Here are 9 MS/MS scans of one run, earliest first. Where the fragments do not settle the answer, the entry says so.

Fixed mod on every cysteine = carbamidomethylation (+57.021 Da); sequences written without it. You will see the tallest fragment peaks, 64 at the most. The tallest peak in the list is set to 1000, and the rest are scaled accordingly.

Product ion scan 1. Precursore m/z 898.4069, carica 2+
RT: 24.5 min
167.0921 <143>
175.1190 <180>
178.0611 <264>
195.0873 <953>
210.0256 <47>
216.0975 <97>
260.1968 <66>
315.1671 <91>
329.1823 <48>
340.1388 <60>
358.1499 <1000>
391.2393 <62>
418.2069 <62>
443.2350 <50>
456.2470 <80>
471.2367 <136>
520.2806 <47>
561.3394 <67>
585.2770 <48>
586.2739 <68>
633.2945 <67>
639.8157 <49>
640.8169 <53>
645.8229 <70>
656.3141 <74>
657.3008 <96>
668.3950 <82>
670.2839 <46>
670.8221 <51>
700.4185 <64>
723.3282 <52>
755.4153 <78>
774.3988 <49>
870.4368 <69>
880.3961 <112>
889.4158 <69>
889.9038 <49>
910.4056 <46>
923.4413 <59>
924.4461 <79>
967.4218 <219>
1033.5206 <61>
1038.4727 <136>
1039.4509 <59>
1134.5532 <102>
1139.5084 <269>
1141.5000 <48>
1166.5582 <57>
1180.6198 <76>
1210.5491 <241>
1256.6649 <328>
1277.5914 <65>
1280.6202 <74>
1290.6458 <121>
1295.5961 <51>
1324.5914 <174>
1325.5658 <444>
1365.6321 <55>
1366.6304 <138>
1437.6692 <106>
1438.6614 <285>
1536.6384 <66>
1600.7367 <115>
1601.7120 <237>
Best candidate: GHYLNATAGTCEEMIK picked at isotope +1 (prob. 75%); GHYLN[+0.9840]ATAGTCEEMIK (prob. 10%)
Precursor neutral mass: 1794.799 Da (M+1 peak)
Assignments, assuming the first: 260.20 is y2, 391.24 is y3, 520.28 is y4, 910.41 is y7, 967.42 is y8, 1038.47 is y9, 1139.51 is y10, 1210.55 is y11, 1324.59 is y12, 1437.67 is y13, 1600.74 is y14, 195.09 is b2, 358.15 is b3, 471.24 is b4, 585.28 is b5, 656.31 is b6, 340.14 is b3-H2O, 167.09 is a2, 1438.66 is y13 isotope

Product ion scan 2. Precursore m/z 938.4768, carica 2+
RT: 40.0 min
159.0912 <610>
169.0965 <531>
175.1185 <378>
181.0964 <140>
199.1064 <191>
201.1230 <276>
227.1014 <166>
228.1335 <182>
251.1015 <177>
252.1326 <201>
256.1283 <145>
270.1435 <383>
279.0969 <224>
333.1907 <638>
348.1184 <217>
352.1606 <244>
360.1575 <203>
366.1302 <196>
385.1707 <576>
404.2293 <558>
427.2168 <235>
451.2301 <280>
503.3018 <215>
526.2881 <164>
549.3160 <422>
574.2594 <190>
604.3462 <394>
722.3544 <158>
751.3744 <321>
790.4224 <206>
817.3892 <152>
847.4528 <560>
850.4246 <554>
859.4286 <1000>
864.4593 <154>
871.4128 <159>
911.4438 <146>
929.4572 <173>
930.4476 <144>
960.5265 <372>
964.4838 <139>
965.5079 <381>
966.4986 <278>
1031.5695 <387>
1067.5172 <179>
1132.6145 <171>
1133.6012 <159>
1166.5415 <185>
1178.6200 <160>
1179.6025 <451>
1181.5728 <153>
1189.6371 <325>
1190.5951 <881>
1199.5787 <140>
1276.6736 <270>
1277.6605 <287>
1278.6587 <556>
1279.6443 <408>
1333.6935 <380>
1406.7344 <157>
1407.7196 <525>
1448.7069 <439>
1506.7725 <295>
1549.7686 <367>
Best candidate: GNPTVEVDVTLSN[+0.9840]GVFAR (prob. 98%)
Mods: deamidation on N13 | Chemical formula: C81H130N22O29 | Bonds covered: 9 of 17 | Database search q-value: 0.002 | Precursor neutral mass: 1874.939 Da
Assignments: 175.12 is y1, 549.32 is y5, 751.37 is y7, 864.46 is y8, 965.51 is y9, 1179.60 is y11, 1278.66 is y12, 1407.72 is y13, 1506.77 is y14, 911.44 is b9, 352.16 is b4-H2O, 451.23 is b5-H2O, 929.46 is p-H2O++, 427.22 is int PTVE, 526.29 is int PTVEV

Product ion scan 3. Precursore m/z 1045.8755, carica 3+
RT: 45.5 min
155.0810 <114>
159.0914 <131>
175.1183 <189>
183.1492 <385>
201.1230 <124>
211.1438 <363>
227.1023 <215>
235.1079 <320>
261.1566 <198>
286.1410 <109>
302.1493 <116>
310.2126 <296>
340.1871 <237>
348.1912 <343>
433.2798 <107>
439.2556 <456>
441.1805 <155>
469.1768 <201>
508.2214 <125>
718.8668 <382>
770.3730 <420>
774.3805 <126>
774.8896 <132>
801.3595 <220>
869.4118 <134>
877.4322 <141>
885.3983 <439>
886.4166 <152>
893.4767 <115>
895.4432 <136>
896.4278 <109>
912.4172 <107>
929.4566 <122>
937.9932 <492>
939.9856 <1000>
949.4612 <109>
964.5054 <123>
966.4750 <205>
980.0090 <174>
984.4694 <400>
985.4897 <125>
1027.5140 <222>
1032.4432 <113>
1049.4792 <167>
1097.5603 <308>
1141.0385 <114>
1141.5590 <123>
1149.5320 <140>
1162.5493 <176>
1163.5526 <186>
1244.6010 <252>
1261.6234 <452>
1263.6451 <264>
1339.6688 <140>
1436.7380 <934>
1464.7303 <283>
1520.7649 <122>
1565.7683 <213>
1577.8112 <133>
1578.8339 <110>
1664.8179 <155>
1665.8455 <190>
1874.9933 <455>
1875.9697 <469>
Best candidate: YAIICQQN[+0.9840]GLVPIVEPEILVDGSHDINK (prob. 60%); YAIICQ[+0.9840]QNGLVPIVEPEILVDGSHDINK (prob. 15%); YAIICQQ[+0.9840]NGLVPIVEPEILVDGSHDINK (prob. 15%)
Precursor neutral mass: 3134.605 Da
Assignments, assuming the first: 261.16 is y2, 770.37 is y7, 885.40 is y8, 984.47 is y9, 1097.56 is y10, 1339.67 is y12, 1436.74 is y13, 718.87 is y13++, 1565.77 is y14, 1664.82 is y15, 1874.99 is y17, 937.99 is y17++, 235.11 is b2, 348.19 is b3, 877.43 is b7, 1049.48 is b9, 1162.55 is b10, 1261.62 is b11, 966.48 is y9-H2O, 774.38 is y14-H2O++, 774.89 is y14-NH3++, 1032.44 is b9-NH3, 1244.60 is b11-NH3, 183.15 is int PI-CO, 211.14 is int PI, 227.10 is int EP, 286.14 is int N[+0.9840]GL, 310.21 is int LVP, 340.19 is int PEI, 439.26 is int PIVE, 1163.55 is b10 isotope

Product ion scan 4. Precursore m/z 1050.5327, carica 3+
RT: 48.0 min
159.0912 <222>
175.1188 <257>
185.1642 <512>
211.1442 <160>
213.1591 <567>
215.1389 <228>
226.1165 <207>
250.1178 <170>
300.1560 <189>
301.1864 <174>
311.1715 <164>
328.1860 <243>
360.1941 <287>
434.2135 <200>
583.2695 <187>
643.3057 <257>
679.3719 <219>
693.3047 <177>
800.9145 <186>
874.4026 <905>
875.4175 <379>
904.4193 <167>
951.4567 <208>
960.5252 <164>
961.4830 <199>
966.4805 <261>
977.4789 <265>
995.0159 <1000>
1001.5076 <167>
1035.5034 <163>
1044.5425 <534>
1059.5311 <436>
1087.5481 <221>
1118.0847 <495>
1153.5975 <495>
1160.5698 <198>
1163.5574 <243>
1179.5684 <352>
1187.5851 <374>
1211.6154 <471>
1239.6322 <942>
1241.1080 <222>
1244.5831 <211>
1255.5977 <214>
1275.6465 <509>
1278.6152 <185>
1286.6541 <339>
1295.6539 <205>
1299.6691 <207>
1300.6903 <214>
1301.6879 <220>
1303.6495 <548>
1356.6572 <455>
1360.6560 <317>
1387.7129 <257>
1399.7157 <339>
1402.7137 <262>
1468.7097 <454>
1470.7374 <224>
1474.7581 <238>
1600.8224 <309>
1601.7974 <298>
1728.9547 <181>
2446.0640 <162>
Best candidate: LVDTNGAGDAFVGGFLSQLVQGKPVEDCVR picked at isotope +1 (prob. 99%)
Mods: only the fixed ones | Chemical formula: C137H218N38O45S | Bonds covered: 17 of 29 | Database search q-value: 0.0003 | Precursor neutral mass: 3148.576 Da (M+1 peak)
Assignments: 175.12 is y1, 434.21 is y3, 874.40 is y7, 1059.53 is y9, 1187.59 is y10, 1286.65 is y11, 1399.72 is y12, 995.02 is y18++, 1044.54 is y19++, 1118.08 is y20++, 1153.60 is y21++, 1239.63 is y23++, 1303.65 is y25++, 1360.66 is y26++, 1468.71 is y28++, 213.16 is b2, 328.19 is b3, 1160.57 is b12, 1300.69 is b26++, 1402.71 is y27-NH3++, 583.27 is b6-NH3, 185.16 is a2

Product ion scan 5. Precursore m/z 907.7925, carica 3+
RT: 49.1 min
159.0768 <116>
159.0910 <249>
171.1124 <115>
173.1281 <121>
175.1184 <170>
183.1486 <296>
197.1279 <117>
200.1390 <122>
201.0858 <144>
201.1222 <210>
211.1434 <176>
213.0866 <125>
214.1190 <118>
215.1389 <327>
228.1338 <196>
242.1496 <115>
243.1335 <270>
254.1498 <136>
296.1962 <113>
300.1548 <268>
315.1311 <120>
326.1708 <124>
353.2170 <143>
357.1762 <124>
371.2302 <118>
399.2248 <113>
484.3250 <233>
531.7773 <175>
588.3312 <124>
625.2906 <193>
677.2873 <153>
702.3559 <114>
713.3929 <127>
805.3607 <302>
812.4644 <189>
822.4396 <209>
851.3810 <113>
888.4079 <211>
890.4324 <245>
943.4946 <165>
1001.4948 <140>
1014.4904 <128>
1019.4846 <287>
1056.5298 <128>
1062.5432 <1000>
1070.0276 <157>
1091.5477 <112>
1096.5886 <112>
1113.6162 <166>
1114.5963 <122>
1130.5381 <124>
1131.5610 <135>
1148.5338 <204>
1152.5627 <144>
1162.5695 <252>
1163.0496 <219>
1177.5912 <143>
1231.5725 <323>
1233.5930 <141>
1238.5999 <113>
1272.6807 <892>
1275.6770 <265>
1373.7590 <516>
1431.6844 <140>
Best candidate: PGFM[+15.9949]VEGATLETVTPIPYDVVNDLK (prob. 65%); P[+15.9949]GFMVEGATLETVTPIPYDVVNDLK (prob. 25%)
Precursor neutral mass: 2720.356 Da
Assignments, assuming the first: 588.33 is y5, 1062.54 is y9, 531.78 is y9++, 1272.68 is y11, 677.29 is b6, 805.36 is b8, 1019.48 is b10, 1148.53 is b11, 888.41 is b9-H2O, 1001.49 is b10-H2O, 1130.54 is b11-H2O, 1231.57 is b12-H2O, 1431.68 is b14-H2O, 357.18 is int VEGA, 399.22 is int TVTP

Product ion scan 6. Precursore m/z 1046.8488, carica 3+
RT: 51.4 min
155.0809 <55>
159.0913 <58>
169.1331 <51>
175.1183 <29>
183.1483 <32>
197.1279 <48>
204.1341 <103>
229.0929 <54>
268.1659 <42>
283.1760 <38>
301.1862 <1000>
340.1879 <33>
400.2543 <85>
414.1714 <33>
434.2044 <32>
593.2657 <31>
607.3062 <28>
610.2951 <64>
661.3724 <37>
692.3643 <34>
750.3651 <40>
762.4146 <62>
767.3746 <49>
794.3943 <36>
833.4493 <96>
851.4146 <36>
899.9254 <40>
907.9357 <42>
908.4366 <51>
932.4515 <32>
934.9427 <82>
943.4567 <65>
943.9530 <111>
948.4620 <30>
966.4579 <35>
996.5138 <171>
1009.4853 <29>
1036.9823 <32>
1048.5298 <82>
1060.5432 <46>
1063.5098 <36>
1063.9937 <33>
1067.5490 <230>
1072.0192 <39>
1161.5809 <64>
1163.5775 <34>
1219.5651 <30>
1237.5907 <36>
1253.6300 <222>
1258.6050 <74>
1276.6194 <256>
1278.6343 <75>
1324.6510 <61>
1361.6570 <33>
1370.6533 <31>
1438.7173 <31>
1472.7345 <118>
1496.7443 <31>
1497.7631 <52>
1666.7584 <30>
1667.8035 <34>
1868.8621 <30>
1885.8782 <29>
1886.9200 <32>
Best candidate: GPLENLADHLTDPVNNNAWAYATNFVPGK (prob. 75%)
Precursor neutral mass: 3137.525 Da
Assignments: 204.13 is y2, 301.19 is y3, 400.25 is y4, 661.37 is y6, 762.41 is y7, 833.45 is y8, 996.51 is y9, 1067.55 is y10, 1253.63 is y11, 1324.65 is y12, 1438.72 is y13, 155.08 is b2, 268.17 is b3, 1060.54 is b10, 1161.58 is b11, 1276.62 is b12, 1472.73 is b14, 907.94 is b17++, 1885.88 is b18, 943.46 is b18++, 1072.02 is b20++, 283.18 is y3-H2O, 607.31 is b6-NH3, 1258.61 is b12-H2O, 1868.86 is b18-NH3, 934.94 is b18-NH3++, 1063.51 is b20-NH3++, 169.13 is int PV-CO, 197.13 is int PV, 229.09 is int NN, 340.19 is int PLE, 414.17 is int NNNA, 434.20 is int ATNF, 610.30 is int PVNNNA, 159.09 is imm. W, 908.44 is b17++ isotope, 943.95 is b18++ isotope

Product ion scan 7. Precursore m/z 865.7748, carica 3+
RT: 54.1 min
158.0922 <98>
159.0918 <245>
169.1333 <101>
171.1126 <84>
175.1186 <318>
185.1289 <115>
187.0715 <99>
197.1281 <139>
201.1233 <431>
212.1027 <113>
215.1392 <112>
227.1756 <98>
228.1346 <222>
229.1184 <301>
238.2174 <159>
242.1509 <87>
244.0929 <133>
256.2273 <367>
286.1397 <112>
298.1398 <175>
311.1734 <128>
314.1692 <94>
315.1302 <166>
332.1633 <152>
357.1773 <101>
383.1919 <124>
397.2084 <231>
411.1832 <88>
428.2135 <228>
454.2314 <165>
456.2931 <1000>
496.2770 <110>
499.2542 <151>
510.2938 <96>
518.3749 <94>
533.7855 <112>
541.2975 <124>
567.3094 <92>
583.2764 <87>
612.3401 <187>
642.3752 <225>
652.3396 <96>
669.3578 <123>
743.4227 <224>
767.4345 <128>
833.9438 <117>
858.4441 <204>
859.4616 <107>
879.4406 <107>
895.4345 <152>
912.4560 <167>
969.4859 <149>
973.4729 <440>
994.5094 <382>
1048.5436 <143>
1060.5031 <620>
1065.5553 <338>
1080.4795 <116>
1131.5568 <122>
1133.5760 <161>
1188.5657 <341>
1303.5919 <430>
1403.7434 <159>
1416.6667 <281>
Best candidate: LNEALAGPVEALLDGASDDTWPAIR picked at isotope +1 (prob. 99%)
Mods: none | Chemical formula: C114H180N30O39 | Bonds covered: 19 of 24 | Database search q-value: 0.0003 | Precursor neutral mass: 2594.303 Da (M+1 peak)
Assignments: 175.12 is y1, 456.29 is y4, 642.38 is y5, 743.42 is y6, 858.44 is y7, 973.47 is y8, 1060.50 is y9, 1131.56 is y10, 1188.57 is y11, 1303.59 is y12, 1416.67 is y13, 228.13 is b2, 357.18 is b3, 428.21 is b4, 541.30 is b5, 612.34 is b6, 669.36 is b7, 994.51 is b10, 1065.56 is b11, 158.09 is y1-NH3, 411.18 is b4-NH3, 652.34 is b7-NH3, 1048.54 is b11-NH3, 169.13 is int PV-CO, 185.13 is int AL, 197.13 is int PV, 201.12 is int VE-CO, 227.18 is int LL, 229.12 is int VE, 242.15 is int LAG, 244.09 is int NE, 286.14 is int LDG, 314.17 is int EAL, 315.13 is int NEA, 383.19 is int GPVE, 397.21 is int PVEA, 510.29 is int PVEAL, 159.09 is imm. W

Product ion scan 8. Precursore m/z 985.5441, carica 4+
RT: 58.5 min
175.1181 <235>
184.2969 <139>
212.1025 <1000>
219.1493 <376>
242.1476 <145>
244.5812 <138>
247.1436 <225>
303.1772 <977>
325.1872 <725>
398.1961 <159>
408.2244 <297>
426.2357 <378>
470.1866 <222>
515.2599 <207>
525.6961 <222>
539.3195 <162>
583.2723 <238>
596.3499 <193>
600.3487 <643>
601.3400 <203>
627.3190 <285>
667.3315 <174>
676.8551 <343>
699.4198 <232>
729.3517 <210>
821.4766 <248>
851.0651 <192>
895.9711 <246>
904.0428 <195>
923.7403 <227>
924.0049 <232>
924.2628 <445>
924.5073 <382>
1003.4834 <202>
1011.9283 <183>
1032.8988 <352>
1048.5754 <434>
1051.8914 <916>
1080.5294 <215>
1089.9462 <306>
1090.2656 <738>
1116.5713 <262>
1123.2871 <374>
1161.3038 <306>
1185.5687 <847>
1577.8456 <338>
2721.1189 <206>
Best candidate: FVPNITIGPLVVDSLRPITDLPLDVHLM[+15.9949]IVEPDQR picked at isotope +1 (prob. 85%)
Mods: oxidation on M28 | Chemical formula: C179H293N45O52S | Bonds covered: 12 of 34 | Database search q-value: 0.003 | Precursor neutral mass: 3938.147 Da (M+1 peak)
Assignments: 175.12 is y1, 303.18 is y2, 515.26 is y4, 1003.48 is y8, 1116.57 is y9, 627.32 is y10++, 676.86 is y11++, 895.97 is y15++, 1032.90 is y27+++, 1051.89 is y28+++, 1123.29 is y30+++, 247.14 is b2, 219.15 is a2, 325.19 is int PNI, 426.24 is int PNIT, 470.19 is int EPDQ, 539.32 is int PNITI

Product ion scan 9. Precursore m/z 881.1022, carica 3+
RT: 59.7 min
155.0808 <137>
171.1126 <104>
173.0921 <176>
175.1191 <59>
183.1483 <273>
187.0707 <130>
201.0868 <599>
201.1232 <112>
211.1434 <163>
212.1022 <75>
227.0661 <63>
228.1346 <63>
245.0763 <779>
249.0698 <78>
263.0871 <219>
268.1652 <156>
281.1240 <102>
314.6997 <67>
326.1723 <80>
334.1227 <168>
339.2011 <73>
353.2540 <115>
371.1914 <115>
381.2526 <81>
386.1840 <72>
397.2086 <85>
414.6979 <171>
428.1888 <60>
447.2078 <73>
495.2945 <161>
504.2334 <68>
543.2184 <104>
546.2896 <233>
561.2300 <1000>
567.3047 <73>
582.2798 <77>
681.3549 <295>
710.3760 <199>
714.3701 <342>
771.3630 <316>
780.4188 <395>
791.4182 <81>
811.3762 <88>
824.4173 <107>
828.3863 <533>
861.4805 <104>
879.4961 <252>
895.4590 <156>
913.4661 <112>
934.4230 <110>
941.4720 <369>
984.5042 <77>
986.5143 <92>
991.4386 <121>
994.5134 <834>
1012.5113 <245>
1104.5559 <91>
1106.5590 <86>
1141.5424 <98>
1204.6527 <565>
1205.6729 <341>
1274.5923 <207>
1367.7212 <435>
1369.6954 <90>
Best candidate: VAGGPLGEVVDPLYPGGSFDPLGLAED (prob. 99%)
Mods: none | Chemical formula: C120H181N27O40 | Bonds covered: 14 of 26 | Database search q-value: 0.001 | Precursor neutral mass: 2640.285 Da
Assignments: 263.09 is y2, 334.12 is y3, 447.21 is y4, 504.23 is y5, 714.37 is y7, 1274.59 is y13, 171.11 is b2, 228.13 is b3, 495.29 is b6, 681.35 is b8, 780.42 is b9, 879.50 is b10, 994.51 is b11, 1204.65 is b13, 1367.72 is b14, 245.08 is y2-H2O, 811.38 is y8-H2O, 861.48 is b10-H2O, 212.10 is int GGP, 268.17 is int GPL, 326.17 is int DPL, 371.19 is int GLAE, 397.21 is int PLGE, 561.23 is int PGGSFD

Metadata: Sample organism: Nicotiana benthamiana. Recorded for this sample: material: leaf; treatment: biotin labelling; time: 2 h; extract: streptavidin enrichment of biotinylated proteins. The protease here was trypsin. The spectra come from Q Exactive, and fragmentation was by HCD.